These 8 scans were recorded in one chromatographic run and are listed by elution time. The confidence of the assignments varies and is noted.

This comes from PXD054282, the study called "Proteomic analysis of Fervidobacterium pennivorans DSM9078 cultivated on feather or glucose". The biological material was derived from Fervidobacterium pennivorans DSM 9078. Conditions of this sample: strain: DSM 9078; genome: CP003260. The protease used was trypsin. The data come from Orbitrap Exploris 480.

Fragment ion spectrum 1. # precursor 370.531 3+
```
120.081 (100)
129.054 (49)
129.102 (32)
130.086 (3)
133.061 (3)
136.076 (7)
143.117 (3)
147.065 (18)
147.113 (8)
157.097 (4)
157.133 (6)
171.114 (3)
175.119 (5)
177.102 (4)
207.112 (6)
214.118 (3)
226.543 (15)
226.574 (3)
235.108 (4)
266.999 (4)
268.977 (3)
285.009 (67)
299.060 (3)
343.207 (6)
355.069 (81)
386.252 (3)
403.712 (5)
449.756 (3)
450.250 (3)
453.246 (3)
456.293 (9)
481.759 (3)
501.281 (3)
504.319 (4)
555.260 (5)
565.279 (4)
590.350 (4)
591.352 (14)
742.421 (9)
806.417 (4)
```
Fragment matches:
120.081 → immonium F
175.119 → y1
177.102 → a2
214.118 → GVG internal
386.252 → y3-CH4SO
403.712 → y7²⁺
449.756 → y9-CH4SO²⁺
450.250 → y3
453.246 → y8²⁺
481.759 → y9²⁺
501.281 → y4-CH4SO
565.279 → y4
742.421 → y7-CH4SO
806.417 → y7
ID: FGVGAIDKM[Oxidation]R (confidence 80%)

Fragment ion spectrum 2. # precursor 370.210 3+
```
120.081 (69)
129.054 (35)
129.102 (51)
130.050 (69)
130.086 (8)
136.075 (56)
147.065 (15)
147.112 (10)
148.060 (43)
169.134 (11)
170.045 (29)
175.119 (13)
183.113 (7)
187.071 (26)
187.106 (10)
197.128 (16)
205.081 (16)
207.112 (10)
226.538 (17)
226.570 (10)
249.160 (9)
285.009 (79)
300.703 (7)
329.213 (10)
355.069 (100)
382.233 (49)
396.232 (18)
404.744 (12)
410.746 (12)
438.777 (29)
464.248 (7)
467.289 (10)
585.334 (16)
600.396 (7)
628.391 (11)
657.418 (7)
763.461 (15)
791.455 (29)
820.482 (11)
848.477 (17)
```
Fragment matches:
120.081 → immonium F
130.050 → y1-H2O
136.075 → immonium Y
148.060 → y1
187.071 → y2-H2O
205.081 → y2
396.232 → b6²⁺
600.396 → a5
628.391 → b5
763.461 → a6
791.455 → b6
ID: FKRPVYIGE (confidence 99%)
Elemental formula: C53H81N13O13; Explained intensity: 37%; Species: Fervidobacterium pennivorans; Stretches of unproven order: F1-V5

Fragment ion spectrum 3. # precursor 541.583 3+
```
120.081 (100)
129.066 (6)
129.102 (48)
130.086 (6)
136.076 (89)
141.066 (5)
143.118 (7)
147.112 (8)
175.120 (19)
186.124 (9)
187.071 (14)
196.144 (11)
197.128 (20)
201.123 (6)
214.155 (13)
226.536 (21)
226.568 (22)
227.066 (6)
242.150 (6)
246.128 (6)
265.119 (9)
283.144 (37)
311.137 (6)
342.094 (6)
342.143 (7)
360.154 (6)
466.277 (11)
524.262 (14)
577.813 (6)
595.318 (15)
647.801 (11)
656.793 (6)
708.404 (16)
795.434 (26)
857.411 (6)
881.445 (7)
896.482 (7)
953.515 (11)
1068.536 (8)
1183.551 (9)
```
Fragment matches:
120.081 → immonium F
136.076 → immonium Y
175.120 → y1
201.123 → SL internal
283.144 → a2
311.137 → b2
466.277 → y3
595.318 → y4
647.801 → y11-H2O²⁺
656.793 → y11²⁺
708.404 → y5
795.434 → y6
896.482 → y7
953.515 → y8
1068.536 → y9
1183.551 → y10
ID: FYEDDGTSLEYKR (confidence 99%)
Elemental formula: C72H103N17O26; Explained intensity: 58%; Species: Fervidobacterium pennivorans; Stretches of unproven order: F1-Y2, Y11-K12

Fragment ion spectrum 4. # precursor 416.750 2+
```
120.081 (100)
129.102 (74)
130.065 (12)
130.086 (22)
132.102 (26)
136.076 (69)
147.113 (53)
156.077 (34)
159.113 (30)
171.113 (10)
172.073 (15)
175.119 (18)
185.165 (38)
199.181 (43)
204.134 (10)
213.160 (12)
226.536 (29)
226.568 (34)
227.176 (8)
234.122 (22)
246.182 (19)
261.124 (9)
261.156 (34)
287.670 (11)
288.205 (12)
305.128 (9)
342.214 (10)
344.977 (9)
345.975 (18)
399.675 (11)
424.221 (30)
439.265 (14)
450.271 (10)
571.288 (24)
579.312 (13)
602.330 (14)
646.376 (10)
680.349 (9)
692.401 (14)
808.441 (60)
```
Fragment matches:
132.102 → y1
136.076 → immonium Y
213.160 → y2-H2O
342.214 → b3
439.265 → b4
602.330 → b5
ID: KVNPYVL (confidence 75%)

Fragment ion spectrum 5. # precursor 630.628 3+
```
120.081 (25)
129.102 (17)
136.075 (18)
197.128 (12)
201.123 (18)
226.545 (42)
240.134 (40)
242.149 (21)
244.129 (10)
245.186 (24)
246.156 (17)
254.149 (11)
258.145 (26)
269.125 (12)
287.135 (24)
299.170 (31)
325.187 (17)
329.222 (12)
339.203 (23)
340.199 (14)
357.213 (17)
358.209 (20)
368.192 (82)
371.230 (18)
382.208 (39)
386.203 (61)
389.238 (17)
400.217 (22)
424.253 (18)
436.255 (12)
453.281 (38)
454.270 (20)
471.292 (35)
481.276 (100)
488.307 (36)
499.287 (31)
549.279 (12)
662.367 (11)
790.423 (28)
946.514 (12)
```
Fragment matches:
120.081 → immonium F
136.075 → immonium Y
549.279 → y4
662.367 → y5
790.423 → y7
946.514 → y9
ID: C[Pyro-carbamidomethyl]KTTC[Carbamidomethyl]YFGVGAIDKMR (confidence 35%)

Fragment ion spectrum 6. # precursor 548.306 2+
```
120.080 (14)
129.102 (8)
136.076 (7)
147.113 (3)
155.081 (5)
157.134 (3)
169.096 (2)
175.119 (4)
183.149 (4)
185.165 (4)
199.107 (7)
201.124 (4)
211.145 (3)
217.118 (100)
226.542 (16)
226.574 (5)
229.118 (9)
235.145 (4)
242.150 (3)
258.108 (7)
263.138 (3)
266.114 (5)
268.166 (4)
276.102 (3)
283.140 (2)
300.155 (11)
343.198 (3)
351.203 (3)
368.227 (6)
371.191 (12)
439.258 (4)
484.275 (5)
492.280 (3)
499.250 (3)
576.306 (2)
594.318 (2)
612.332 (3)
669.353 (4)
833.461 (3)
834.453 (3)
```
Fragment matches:
155.081 → GP internal
183.149 → PL-CO internal
199.107 → y2-H2O
201.124 → a2
211.145 → PL internal
217.118 → y2
229.118 → b2
242.150 → LQ internal
258.108 → DAA internal
268.166 → GPL internal
283.140 → QGP internal
300.155 → b3
343.198 → a4
371.191 → b4
484.275 → b5
594.318 → b6-H2O
612.332 → b6
669.353 → b7
ID: LDAALQGPLPT (confidence 99%)
Elemental formula: C49H82N12O16; Explained intensity: 64%; Species: Fervidobacterium pennivorans; Stretches of unproven order: L1-D2, P8-L9, P10-T11

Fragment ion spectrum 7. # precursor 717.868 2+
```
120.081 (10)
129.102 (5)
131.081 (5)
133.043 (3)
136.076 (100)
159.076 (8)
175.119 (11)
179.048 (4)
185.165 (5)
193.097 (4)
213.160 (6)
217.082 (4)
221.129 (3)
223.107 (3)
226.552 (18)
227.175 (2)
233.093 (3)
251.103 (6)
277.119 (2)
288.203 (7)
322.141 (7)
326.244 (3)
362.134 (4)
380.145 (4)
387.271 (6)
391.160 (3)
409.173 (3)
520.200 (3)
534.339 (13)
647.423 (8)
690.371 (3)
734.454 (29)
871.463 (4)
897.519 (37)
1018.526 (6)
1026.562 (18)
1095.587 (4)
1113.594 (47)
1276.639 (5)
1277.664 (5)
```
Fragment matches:
120.081 → immonium F
131.081 → a2
136.076 → immonium Y
159.076 → b2
175.119 → y1
185.165 → VL-CO internal
213.160 → VL internal
217.082 → SE internal
223.107 → YS-CO internal
233.093 → YS-H2O internal
251.103 → YS internal
288.203 → y2
322.141 → b3
362.134 → YSE-H2O internal
380.145 → YSE internal
387.271 → y3
391.160 → b4-H2O
409.173 → b4
520.200 → b5-H2O
534.339 → y4
647.423 → y5
734.454 → y6
897.519 → y7
1026.562 → y8
1095.587 → y9-H2O
1113.594 → y9
ID: TGYSEYSIFVLR (confidence 99%)
Elemental formula: C67H99N15O20; Explained intensity: 84%; Species: Fervidobacterium pennivorans; Stretches of unproven order: T1-G2

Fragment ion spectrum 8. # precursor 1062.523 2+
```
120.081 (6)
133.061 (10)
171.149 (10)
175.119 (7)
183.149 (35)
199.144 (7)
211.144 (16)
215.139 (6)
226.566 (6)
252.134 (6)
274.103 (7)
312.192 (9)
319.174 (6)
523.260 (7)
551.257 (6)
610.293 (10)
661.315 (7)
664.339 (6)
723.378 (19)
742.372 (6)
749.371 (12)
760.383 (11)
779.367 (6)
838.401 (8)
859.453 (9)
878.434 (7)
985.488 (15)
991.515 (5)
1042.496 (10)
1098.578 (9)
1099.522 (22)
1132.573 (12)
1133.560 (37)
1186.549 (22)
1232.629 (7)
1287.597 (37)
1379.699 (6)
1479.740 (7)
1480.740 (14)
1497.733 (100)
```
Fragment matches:
120.081 → immonium F
175.119 → y1
1133.560 → y10
1232.629 → y11
1379.699 → y12
1480.740 → y13
ID: QLGMDVTFVPGDFNTLVN[Deamidated]R (confidence 40%) or QLGMDVTFVPGDFN[Deamidated]TLVNR (confidence 35%)
The doubt is over which residue is modified.